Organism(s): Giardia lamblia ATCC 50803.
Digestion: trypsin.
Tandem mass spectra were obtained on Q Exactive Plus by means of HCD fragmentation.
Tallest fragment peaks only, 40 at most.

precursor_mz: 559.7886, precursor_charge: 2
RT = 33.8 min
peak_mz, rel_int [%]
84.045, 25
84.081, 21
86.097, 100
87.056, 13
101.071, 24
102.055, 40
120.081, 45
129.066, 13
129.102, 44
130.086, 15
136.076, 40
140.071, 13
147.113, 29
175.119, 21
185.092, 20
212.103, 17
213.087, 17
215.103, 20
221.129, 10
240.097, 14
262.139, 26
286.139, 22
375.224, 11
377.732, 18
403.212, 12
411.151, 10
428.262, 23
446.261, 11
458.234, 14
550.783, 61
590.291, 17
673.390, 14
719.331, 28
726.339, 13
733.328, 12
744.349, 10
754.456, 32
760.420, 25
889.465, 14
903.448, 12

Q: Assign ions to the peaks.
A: 147.113 y1 | 262.139 y2 | 375.224 y3 | 446.261 y4 | 673.390 y6 | 760.420 y7 | 889.465 y8 | 744.349 b7 | 129.102 y1-H2O | 130.086 y1-NH3 | 212.103 b2-H2O | 213.087 b2-NH3 | 726.339 b7-H2O | 101.071 a1 | 550.783 prec-H2O++ | 84.045 E-H2O immonium | 84.081 K-NH3 immonium | 86.097 L/I immonium | 87.056 N immonium | 102.055 E immonium

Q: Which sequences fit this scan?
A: QTESINALDK
Match probability: 99%

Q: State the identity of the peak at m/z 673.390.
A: What appears at m/z 673.390 is y6, namely the last 6 residues (INALDK), charge 1+.

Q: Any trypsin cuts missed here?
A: The peptide contains none.

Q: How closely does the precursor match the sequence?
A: Theoretical m/z = 559.7880, thus error = +1.0 ppm.

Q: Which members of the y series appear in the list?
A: y1, y2, y3, y4, y6, y7 and y8.